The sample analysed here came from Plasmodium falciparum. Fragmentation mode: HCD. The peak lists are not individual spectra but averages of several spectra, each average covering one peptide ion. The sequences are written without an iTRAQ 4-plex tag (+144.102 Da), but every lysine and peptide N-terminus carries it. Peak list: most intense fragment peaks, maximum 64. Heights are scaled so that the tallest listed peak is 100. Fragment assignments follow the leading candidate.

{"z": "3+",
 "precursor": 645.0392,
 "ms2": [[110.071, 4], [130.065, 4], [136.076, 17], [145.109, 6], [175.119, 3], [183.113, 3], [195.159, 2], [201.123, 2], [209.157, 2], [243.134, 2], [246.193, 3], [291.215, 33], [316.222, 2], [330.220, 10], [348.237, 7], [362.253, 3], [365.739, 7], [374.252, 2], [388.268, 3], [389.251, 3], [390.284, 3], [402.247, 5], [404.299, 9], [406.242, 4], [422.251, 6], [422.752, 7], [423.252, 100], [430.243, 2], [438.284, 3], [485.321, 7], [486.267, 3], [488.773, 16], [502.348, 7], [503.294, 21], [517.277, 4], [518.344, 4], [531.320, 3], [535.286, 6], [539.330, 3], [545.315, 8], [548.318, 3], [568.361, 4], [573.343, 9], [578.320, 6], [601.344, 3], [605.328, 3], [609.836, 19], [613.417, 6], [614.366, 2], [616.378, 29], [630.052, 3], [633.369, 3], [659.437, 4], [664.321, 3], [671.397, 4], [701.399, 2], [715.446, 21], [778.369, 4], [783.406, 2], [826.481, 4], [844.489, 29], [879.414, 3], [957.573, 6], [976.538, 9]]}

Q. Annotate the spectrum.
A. 175.119 y1 +R | 389.251 y3 +LT | 503.294 y4 +N | 616.378 y5 +I | 715.446 y6 +V | 844.489 y7 +E | 422.752 y7^2 | 957.573 y8 +I | 209.157 b1^2 +K | 659.437 b3 +LE | 330.220 b3^2 | 365.739 b4^2 +A | 423.252 b5^2 +D | 976.538 b6 +M | 488.773 b6^2 | 545.315 b7^2 +I | 609.836 b8^2 +E | 486.267 y4-NH3 | 826.481 y7-H2O | 243.134 int(LE) | 145.109 whole tag

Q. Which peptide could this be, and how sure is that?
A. KLEADMIEVINLTR [almost certain, 99%]

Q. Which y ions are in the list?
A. y1, y3, y4, y5, y6, y7 and y8.

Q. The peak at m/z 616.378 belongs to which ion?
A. The peak at m/z 616.378 belongs to y5, i.e. the last 5 residues (INLTR), charge 1+.